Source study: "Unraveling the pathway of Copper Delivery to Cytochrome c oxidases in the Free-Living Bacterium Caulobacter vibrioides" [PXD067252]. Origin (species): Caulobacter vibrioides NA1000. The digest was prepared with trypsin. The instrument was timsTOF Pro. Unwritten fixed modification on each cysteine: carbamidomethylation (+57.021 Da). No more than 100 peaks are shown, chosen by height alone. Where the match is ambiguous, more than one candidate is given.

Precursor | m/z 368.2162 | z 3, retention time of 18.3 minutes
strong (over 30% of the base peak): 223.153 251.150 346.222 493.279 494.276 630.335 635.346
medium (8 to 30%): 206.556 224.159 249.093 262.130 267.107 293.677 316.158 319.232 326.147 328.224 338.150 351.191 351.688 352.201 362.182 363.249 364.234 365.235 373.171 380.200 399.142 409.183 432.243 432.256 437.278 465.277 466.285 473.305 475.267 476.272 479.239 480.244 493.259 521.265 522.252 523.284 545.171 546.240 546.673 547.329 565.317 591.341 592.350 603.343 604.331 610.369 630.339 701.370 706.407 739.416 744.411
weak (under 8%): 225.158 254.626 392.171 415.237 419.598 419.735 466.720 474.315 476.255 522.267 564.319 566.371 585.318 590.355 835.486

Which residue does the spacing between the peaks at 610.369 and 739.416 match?
The spacing of 129.047 matches glutamate (E), whose residue mass is 129.043.

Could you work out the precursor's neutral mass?
The neutral mass is 1101.627 Da, from (m/z − 1.00728) × 3.

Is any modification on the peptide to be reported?
No.

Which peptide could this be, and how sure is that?
HLIEHAALAK
Probability: 99%

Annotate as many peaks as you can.
223.153 = a2; 224.159 = a2 13C; 251.150 = b2; 346.222 = b3-H2O; 351.191 = b6++; 364.234 = b3; 409.183 = int(EHAA); 473.305 = y5; 475.267 = b4-H2O; 493.279 = b4; 610.369 = y6; 630.335 = b5; 701.370 = b6; 739.416 = y7

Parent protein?
Metal-dependent hydrolase (CCNA_02012, A0A0H3C8R5), residues 400 to 409.

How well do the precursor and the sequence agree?
A theoretical m/z of 368.2171 puts the error at -2.5 ppm.